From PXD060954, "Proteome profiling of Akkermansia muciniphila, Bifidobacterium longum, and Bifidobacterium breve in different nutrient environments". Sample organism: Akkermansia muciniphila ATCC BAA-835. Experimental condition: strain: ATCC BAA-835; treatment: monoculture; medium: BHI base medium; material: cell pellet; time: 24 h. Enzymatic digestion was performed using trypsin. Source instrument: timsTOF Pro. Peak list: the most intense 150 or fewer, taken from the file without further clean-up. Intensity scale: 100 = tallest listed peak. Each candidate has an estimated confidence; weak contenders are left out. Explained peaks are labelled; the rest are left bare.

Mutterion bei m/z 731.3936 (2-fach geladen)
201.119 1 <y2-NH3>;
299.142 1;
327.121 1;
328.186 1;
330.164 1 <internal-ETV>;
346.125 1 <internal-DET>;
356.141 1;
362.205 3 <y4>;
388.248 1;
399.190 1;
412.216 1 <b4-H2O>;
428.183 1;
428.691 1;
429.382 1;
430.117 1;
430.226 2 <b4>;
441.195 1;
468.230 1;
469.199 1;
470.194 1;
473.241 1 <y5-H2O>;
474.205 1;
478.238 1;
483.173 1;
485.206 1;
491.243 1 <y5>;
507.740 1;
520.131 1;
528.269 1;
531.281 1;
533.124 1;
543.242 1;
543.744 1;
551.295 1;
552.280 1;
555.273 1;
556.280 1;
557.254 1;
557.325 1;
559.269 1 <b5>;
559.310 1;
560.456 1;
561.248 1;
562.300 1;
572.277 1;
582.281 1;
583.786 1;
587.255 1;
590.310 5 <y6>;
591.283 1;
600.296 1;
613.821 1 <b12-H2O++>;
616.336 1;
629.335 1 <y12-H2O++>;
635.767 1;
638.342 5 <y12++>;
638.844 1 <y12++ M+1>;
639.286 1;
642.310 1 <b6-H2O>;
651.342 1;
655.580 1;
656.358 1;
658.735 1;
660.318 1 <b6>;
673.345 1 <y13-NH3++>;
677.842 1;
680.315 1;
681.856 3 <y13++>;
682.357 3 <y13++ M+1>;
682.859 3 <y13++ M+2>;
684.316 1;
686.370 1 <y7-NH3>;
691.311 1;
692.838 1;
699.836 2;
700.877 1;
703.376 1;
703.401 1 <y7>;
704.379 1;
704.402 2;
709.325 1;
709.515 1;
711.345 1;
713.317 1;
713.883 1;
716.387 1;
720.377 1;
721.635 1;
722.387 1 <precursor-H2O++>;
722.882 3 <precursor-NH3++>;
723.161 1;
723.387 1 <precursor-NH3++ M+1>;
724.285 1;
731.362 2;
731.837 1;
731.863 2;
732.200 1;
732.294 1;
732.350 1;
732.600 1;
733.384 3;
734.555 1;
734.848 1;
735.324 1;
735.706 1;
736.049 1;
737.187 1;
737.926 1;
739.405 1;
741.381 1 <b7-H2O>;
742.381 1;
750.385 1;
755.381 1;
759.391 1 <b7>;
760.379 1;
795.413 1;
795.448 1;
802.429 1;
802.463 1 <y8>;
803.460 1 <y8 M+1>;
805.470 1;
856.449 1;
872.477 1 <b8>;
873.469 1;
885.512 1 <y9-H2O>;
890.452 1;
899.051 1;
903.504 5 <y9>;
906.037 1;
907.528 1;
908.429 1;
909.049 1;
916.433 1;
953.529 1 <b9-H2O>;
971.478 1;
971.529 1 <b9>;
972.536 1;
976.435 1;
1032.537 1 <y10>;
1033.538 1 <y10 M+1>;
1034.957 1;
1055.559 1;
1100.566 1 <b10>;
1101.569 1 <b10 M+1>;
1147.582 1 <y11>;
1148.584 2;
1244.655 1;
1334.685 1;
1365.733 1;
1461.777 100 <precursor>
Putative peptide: VSKDETVIVEGSAK (prob. 0.99)
PTMs: none; Chemical formula: C62H108N16O24; Theoretical neutral mass: 1460.7722 Da; Share of listed intensity explained: 76%; Cleavages seen: 10 of 13; Protein: Chaperonin GroEL (groEL, B2UKV8); Precursor neutral mass: 1460.773 Da; Termini: one end was not made by the enzyme; Stretches of unproven order: G11-K14